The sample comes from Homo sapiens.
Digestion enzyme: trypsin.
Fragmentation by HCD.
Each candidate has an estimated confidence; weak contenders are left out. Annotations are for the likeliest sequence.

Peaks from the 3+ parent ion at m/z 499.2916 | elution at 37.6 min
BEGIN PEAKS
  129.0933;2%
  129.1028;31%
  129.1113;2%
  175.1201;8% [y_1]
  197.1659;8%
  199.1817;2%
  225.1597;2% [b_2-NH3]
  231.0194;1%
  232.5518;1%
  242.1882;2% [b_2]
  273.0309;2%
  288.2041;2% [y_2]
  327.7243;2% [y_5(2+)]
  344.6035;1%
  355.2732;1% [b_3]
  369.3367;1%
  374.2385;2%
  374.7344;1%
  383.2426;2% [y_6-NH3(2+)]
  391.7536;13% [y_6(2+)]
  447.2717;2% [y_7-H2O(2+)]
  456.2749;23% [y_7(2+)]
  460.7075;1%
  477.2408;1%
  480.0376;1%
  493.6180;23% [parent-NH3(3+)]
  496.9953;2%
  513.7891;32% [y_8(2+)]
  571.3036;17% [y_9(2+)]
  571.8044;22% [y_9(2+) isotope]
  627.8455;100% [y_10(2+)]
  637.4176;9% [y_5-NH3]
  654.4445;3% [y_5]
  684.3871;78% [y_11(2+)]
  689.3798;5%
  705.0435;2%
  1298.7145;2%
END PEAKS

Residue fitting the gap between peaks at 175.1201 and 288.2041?
With a residue mass of 113.0841, leucine or isoleucine (L/I) matches the gap of 113.0840.

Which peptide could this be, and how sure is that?
- KLLDDEQPLRLR, probability 99%

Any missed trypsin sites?
Missed cleavage count: 2; located after K1 and R10.